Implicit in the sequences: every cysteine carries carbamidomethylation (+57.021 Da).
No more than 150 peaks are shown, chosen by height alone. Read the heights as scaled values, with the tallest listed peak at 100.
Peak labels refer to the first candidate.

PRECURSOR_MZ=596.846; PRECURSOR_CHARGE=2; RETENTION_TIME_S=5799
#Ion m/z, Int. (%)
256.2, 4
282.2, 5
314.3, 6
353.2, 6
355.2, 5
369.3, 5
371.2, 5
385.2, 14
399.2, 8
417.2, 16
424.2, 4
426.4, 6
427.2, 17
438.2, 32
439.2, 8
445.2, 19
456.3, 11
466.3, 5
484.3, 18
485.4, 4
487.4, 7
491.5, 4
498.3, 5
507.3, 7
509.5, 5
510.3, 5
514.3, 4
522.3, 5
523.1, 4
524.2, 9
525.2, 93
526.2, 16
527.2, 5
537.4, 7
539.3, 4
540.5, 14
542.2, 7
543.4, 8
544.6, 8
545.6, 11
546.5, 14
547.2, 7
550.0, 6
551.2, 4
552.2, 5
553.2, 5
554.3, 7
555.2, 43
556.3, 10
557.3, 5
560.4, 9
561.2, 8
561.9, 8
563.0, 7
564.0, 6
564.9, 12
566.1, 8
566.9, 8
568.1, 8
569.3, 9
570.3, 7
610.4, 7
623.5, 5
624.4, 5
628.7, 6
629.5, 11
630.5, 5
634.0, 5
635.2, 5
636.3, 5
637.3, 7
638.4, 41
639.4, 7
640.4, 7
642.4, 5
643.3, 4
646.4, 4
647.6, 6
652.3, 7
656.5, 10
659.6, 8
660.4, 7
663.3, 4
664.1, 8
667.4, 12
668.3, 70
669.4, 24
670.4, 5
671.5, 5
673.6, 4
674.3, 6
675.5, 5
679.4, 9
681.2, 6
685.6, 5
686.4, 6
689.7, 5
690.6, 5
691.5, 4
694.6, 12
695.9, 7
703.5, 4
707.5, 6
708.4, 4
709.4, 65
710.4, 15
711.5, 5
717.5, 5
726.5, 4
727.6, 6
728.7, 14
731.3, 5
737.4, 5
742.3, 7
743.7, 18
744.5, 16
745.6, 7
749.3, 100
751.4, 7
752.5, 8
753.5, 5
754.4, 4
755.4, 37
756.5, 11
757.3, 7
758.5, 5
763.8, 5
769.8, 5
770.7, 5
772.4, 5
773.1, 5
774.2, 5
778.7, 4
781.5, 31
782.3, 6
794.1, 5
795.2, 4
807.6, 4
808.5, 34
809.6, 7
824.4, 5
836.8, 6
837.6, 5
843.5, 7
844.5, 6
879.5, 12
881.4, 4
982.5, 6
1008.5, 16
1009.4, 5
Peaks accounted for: 438.2 (y3 +PWK(+8.01)); 525.2 (y4 +S); 638.4 (y5 +I); 709.4 (y6 +A); 808.5 (y7 +V); 879.5 (y8 +A); 1008.5 (y9 +E); 385.2 (b4); 484.3 (b5 +V); 555.2 (b6 +A); 668.3 (b7 +I); 755.4 (b8 +S); 507.3 (y4-H2O); 439.2 (y3 M+1); 485.4 (b5 M+1); 526.2 (y4 M+1); 556.3 (b6 M+1); 639.4 (y5 M+1); 669.4 (b7 M+1); 710.4 (y6 M+1); 756.5 (b8 M+1); 809.6 (y7 M+1); 1009.4 (y9 M+1)
Candidate: AIEAVAISPWK(+8.01) [0.99]
Modified residues: a heavy SILAC label on K11; Elemental formula: C50[13C]6H89N11[15N]2O15; Theoretical neutral mass: 1191.6743 Da; Intensity explained: 38%; Bond coverage: 7 of 10; Taxon: Homo sapiens; Measured neutral mass: 1191.677 Da

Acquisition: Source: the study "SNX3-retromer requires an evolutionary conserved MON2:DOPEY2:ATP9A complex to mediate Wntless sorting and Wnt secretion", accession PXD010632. Sampled organism(s): Homo sapiens. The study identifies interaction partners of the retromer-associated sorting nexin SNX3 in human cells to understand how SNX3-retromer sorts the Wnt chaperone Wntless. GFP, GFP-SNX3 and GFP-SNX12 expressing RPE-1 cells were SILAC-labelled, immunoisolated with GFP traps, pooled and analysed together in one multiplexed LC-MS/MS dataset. SILAC-labelled (light/medium/heavy) RPE-1 cells lysed in NP40 buffer; GFP nanotrap immunoisolation; pooled beads eluted in LDS buffer; SDS-PAGE separation; LC-MS/MS on LTQ Orbitrap Velos. The sample: strain: RPE-1; material: cell lysate; extract: GFP nanotrap immunoprecipitation; silac channels: GFP (light), GFP-SNX3 (medium), GFP-SNX12 (heavy). Proteolysis: trypsin. Spectra were acquired by CID fragmentation; the instrument was LTQ Orbitrap Velos. Fragment tolerance: 0.5 m/z.